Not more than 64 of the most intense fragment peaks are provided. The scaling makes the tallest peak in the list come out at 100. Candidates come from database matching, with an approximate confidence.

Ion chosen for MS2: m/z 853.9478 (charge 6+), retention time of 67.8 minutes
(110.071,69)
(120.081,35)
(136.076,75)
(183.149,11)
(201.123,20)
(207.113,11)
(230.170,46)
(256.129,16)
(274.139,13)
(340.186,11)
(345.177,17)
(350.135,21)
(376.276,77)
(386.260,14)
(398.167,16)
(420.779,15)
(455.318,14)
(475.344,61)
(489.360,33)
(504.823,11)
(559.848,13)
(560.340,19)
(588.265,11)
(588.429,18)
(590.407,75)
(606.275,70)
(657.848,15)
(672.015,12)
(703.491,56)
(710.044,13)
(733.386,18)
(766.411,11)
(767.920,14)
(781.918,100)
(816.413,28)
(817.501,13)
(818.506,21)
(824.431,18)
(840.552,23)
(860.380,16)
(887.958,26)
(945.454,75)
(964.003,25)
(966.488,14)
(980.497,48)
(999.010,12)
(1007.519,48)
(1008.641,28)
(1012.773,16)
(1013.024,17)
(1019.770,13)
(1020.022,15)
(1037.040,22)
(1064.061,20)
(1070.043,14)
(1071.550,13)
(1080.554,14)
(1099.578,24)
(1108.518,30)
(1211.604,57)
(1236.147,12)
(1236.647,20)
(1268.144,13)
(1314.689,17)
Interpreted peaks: 376.276 y1 +K[TMT6plex]; 489.360 y2 +L; 590.407 y3 +T; 703.491 y4 +L; 840.552 y5 +H; 420.779 y5++; 1008.641 y7 +PA; 504.823 y7++; 964.003 y15++; 1007.519 y16++ +S; 672.015 y16+++; 1064.061 y17++ +L; 1099.578 y18++ +A; 733.386 y18+++; 766.411 y19+++ +V; 1236.147 y21++ +SS; 824.431 y21+++; 606.275 b3 +[TMT6plex]-DC[Carbamidomethyl]T; 816.413 b5 +PI; 945.454 b6 +E; 1108.518 b7 +Y; 781.918 b9++ +PK[TMT6plex]; 887.958 b11++ +PD; 980.497 b13++ +GQ; 1037.040 b14++ +I; 1080.554 b15++ +S; 1211.604 b17++ +FD; 1268.144 b18++ +L; 559.848 y8-H2O++; 560.340 y8-NH3++; 999.010 y16-NH3++; 588.265 b3-H2O; 1071.550 b15-H2O++; 201.123 int IS; 256.129 int SSV-H2O; 274.139 int SSV; 340.186 int PIE; 345.177 int SSVA; 350.135 int SFD; 398.167 int PDGQ; 455.318 int PK[TMT6plex]; 110.071 immonium H; 120.081 immonium F; 136.076 immonium Y; 230.170 whole tag; 1236.647 y21++ isotope
Best candidate: [TMT6plex]-DC[Carbamidomethyl]TPIEYPK[TMT6plex]PDGQISFDLLSSVALSGTNHEHDQPAHLTLK[TMT6plex] [firm]
Modified residues: a TMT 6/10/11-plex tag on the N-terminus, carbamidomethylation on C2, a TMT 6/10/11-plex tag on K9 and a TMT 6/10/11-plex tag on K40; Chemical formula: C218[13C]12H360N55[15N]3O71S; Theoretical neutral mass: 5117.6377 Da; Mass error: +1.1 ppm; Cleavages seen: 23 of 39; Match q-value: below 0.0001; From protein: Electron transfer flavoprotein-ubiquinone oxidoreductase, mitochondrial (Etfdh, Q921G7); Position in protein: 500-539; Observed mass: 5117.643 Da

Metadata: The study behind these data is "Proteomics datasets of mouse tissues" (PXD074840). The sample was sourced from Mus musculus. Experimental condition: strain: C57BL/6N; sex: male and female mixed in TMT set. Proteolytic enzyme: trypsin. Instrument: Orbitrap Exploris 240, HCD.